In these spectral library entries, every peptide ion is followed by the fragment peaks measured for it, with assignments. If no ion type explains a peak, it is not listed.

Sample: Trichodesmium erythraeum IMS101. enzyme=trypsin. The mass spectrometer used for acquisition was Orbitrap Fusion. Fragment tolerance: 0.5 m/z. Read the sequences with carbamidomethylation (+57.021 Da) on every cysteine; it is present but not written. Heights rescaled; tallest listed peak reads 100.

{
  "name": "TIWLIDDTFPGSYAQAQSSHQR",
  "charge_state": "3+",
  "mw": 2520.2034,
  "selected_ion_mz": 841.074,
  "msms": [[136.09,20,"Imm-Y"],[159.05,66,"Imm-W"],[175.11,11,"y1"],[187.12,43,"a2"],[215.14,25,"b2"],[286.07,10,"y2-NH3"],[401.13,36,"b3"],[402.17,14,"b3 M+1"],[440.20,13,"y3"],[514.27,24,"b4"],[527.25,15,"y4"],[614.31,24,"y5"],[615.28,13,"y5 M+1"],[708.80,100,"y13++"],[742.30,30,"y6"],[743.36,13,"y6 M+1"],[813.34,49,"y7"],[941.40,31,"y8"],[942.44,16,"y8 M+1"],[1004.45,13,"y18++"],[1012.46,53,"y9"],[1013.39,21,"y9 M+1"],[1175.52,17,"y10"],[1262.53,11,"y11"],[1319.59,24,"y12"],[1320.50,12,"y12 M+1"],[1416.58,87,"y13"],[1417.61,72,"y13 M+1"]]
}
Reliability: confident, 99%

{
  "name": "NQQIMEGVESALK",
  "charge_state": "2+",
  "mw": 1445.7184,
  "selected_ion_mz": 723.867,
  "msms": [[129.14,16,"y1-H2O"],[147.16,16,"y1"],[215.19,29,"a2"],[225.15,18,"b2-H2O"],[226.15,48,"b2-NH3"],[242.23,10,"y2-H2O"],[243.17,71,"b2"],[260.23,25,"y2"],[331.30,17,"y3"],[353.17,16,"b3-H2O"],[354.17,44,"b3-NH3"],[355.14,9,"b3-NH3 M+1"],[371.17,75,"b3"],[372.19,12,"b3 M+1"],[401.27,8,"y4-NH3"],[418.26,50,"y4"],[419.26,8,"y4 M+1"],[467.23,14,"b4-NH3"],[484.26,20,"b4"],[529.27,15,"y5-H2O"],[547.31,41,"y5"],[548.35,9,"y5 M+1"],[587.33,13,"a5"],[646.34,14,"y6"],[703.38,70,"y7"],[704.37,26,"y7 M+1"],[814.41,18,"y8-H2O"],[832.42,54,"y8"],[833.41,18,"y8 M+1"],[945.45,7,"y9-H2O"],[963.45,100,"y9"],[964.45,41,"y9 M+1"],[1076.49,57,"y10"],[1077.50,28,"y10 M+1"],[1187.57,24,"b11"],[1188.49,13,"b11 M+1"],[1204.52,20,"y11"],[1205.57,11,"y11 M+1"]]
}
Reliability: confident, 99%

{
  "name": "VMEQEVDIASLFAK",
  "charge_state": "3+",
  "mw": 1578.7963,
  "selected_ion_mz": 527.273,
  "msms": [[147.08,18,"y1"],[183.12,14,"y3++"],[201.13,31,"y2-NH3"],[203.17,21,"a2"],[218.20,23,"y2"],[231.06,21,"b2"],[348.19,17,"y3-NH3"],[360.15,15,"b3"],[365.19,34,"y3"],[471.18,8,"b4-NH3"],[478.32,16,"y4"],[482.26,10,"y9++"],[488.23,20,"b4"],[489.21,8,"b4 M+1"],[565.33,70,"y5"],[566.28,18,"y5 M+1"],[617.23,48,"b5"],[618.24,25,"b5 M+1"],[636.31,100,"y6"],[637.31,33,"y6 M+1"],[716.27,8,"b6"],[749.40,16,"y7"],[831.30,18,"b7"],[832.31,10,"b7 M+1"],[846.48,6,"y8-H2O"],[864.44,40,"y8"],[865.44,19,"y8 M+1"]]
}
Reliability: confident, 99%

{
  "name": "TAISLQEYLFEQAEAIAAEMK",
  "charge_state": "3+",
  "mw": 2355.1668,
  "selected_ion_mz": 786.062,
  "msms": [[136.08,19,"Imm-Y"],[145.04,19,"a2"],[147.06,15,"y1"],[173.02,54,"b2"],[258.08,29,"a3"],[278.14,59,"y2"],[286.13,17,"b3"],[373.21,21,"b4"],[407.15,26,"y3"],[478.23,52,"y4"],[479.21,13,"y4 M+1"],[549.20,100,"y5"],[550.25,35,"y5 M+1"],[614.26,18,"b6"],[662.25,69,"y6"],[663.31,19,"y6 M+1"],[716.33,16,"y7-NH3"],[726.31,12,"b7-NH3 or y13++"],[733.30,92,"y7"],[734.39,52,"y7 M+1"],[743.32,38,"b7"],[744.36,16,"b7 M+1"],[845.35,15,"y8-NH3"],[862.38,62,"y8"],[863.34,41,"y8 M+1"],[888.41,24,"b8-H2O"],[889.39,27,"b8-NH3"],[890.32,12,"b8-NH3 M+1"],[906.37,29,"b8"],[933.39,88,"y9"],[934.39,49,"y9 M+1"],[1019.46,12,"b9"],[1044.48,18,"y10-NH3"],[1045.50,15,"y10-NH3 M+1"],[1061.48,21,"y10"]]
}
Reliability: confident, 99%

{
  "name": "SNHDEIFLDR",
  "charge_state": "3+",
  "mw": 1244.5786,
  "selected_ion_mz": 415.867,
  "msms": [[157.08,8,"y1-H2O"],[158.02,17,"y1-NH3"],[175.09,83,"y1"],[273.12,34,"y2-NH3"],[290.11,38,"y2"],[321.14,16,"b3-H2O"],[332.13,12,"y5++"],[339.16,15,"b3"],[403.18,100,"y3"],[404.21,35,"y3 M+1"],[436.13,10,"b4-H2O"],[437.07,25,"b4-NH3"],[454.13,49,"b4"],[532.29,12,"y4-H2O"],[533.25,17,"y4-NH3"],[550.26,96,"y4"],[551.25,45,"y4 M+1"],[583.15,66,"b5"],[696.19,13,"b6"]]
}
Reliability: confident, 99%